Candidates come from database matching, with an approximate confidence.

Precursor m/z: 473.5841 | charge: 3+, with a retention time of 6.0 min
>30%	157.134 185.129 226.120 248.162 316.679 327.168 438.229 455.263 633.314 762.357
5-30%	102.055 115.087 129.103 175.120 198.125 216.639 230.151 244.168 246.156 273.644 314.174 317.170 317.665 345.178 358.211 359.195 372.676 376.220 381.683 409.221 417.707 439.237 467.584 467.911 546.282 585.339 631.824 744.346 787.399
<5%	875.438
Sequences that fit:
1. RVLSESDAETRR (0.90)
Formula: C56H99N21O22; Theoretical neutral mass: 1417.7274 Da; Intensity explained: 16%; Bonds covered: 5 of 11; Species: Acididesulfobacillus acetoxydans; Measured neutral mass: 1417.730 Da; Order not fixed by the main ion series: V2-E5, S6-D7, A8-E9, T10-R11
Peak assignments: y1 at 175.120, y3^2 at 216.639, y5^2 at 316.679, y7^2 at 417.707, y11^2 at 631.824, b5 at 585.339, b7 at 787.399, p-H2O^3 at 467.584, p-NH3^3 at 467.911, imm(E) at 102.055

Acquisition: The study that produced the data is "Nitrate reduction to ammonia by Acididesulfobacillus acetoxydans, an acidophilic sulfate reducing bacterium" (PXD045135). Biological source: Acididesulfobacillus acetoxydans. The peptides result from digestion with trypsin. Instrument = Orbitrap Exploris 480; fragmentation = HCD.